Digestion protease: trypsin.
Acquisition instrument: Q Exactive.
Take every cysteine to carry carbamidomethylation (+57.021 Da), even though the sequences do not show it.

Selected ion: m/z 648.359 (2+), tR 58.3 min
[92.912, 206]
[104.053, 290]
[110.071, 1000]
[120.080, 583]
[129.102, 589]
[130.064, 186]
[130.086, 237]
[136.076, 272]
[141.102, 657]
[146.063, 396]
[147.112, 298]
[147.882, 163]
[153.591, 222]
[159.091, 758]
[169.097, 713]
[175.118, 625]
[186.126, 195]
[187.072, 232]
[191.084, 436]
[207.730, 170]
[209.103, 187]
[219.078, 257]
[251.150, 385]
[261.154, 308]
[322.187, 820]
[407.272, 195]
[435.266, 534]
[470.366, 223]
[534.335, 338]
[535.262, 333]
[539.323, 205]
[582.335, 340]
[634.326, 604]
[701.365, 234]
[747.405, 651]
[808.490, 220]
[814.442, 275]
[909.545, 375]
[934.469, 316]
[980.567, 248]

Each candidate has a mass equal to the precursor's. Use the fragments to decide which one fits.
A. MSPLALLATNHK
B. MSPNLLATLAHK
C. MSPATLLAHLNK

C (MSPATLLAHLNK). b and y ions matched in the spectrum: 3 for A, 3 for B and 7 for C.

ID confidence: 0.99
Annotated peaks: {"y1": 147.11, "y2": 261.15, "y5": 582.34, "y7": 808.49, "y8": 909.55, "y10²⁺": 539.32, "b2": 219.08, "y1-H2O": 129.10, "y1-NH3": 130.09, "a2": 191.08, "LAH internal": 322.19, "immonium M": 104.05, "immonium H": 110.07}